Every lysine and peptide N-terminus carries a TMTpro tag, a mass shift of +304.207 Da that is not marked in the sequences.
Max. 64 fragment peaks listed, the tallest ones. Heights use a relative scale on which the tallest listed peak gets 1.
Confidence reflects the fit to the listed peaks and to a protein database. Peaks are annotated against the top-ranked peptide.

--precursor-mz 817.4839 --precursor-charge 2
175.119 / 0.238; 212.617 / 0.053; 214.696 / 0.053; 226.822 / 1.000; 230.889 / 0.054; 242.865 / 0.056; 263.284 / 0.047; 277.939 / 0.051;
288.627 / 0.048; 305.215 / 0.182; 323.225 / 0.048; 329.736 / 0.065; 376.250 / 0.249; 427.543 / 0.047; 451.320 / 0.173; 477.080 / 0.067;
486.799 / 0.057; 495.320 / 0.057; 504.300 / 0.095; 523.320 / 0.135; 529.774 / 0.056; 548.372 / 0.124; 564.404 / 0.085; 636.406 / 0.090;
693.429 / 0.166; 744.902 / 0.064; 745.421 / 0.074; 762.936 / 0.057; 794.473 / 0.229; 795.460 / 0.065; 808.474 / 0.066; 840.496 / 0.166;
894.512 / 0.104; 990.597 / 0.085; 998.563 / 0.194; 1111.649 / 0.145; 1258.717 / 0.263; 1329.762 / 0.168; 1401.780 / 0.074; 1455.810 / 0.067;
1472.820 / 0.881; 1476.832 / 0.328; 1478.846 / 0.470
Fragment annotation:
* 175.119 = y1 +R
* 840.496 = y7
* 998.563 = y9 +GT
* 1111.649 = y10 +L
* 1258.717 = y11 +F
* 376.250 = b1 +A
* 523.320 = b2 +F
* 636.406 = b3 +L
* 693.429 = b4 +G
* 794.473 = b5 +T
* 990.597 = b7 +PV
* 495.320 = a2
* 808.474 = precursor-H2O++
* 305.215 = whole tag
Leading candidate: AFLGTPVILQDR - 99%
Mods: only the fixed ones
Elemental formula: C69[13C]7H125N17[15N]2O20
Intensity explained: 33%
Observed mass: 1632.953 Da
Order not fixed by the main ion series: P6-V7, I8-D11

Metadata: For digestion, trypsin was used. Note that the instrument was Orbitrap Fusion Lumos.